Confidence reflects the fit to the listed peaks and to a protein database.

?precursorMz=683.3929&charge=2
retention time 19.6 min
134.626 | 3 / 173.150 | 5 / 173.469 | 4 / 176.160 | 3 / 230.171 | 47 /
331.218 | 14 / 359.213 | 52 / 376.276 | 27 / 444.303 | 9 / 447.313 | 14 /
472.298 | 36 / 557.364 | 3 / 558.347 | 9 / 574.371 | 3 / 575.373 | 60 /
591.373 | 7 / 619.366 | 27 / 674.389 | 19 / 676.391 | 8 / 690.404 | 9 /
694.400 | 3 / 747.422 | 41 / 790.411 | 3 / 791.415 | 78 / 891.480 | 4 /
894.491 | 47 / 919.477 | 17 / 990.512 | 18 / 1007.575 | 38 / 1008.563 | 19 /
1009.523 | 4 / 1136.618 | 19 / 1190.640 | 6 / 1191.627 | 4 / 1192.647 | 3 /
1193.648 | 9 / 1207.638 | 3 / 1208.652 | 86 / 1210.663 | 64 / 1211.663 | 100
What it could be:
1. (tmt)-ELFGDQAK(tmt) | very high
Modified residues: a TMT 6/10/11-plex tag on the N-terminus and a TMT 6/10/11-plex tag on K8; Chemical formula: C56[13C]8H102N12[15N]2O18; Precursor mass error: +0.5 ppm; Cleavages seen: 7 of 7; Source protein: Lysine--tRNA ligase (CHLRE_03g160500v5, A8J7C8); Residues: 516-523; Taxon: Chlamydomonas reinhardtii; Precursor neutral mass: 1364.771 Da; Stretches of unproven order: none
Identified fragments: y1 +K(tmt) = 376.276 | y2 +A = 447.313 | y3 +Q = 575.373 | y4 +D = 690.404 | y5 +G = 747.422 | y6 +F = 894.491 | y7 +L = 1007.575 | b1 +(tmt)-E = 359.213 | b2 +L = 472.298 | b3 +F = 619.366 | b4 +G = 676.391 | b5 +D = 791.415 | b6 +Q = 919.477 | b7 +A = 990.512 | y3-H2O = 557.364 | y3-NH3 = 558.347 | a1 = 331.218 | a2 = 444.303 | a3 = 591.373 | a6 = 891.480 | p-H2O²⁺ = 674.389 | tag ion = 230.171

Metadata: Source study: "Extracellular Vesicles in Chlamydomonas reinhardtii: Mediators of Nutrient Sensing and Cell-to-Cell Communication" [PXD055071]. Organism: Chlamydomonas reinhardtii. Sample details: material: extracellular vesicles from culture medium. Protease: trypsin. Acquired on Orbitrap Fusion with HCD.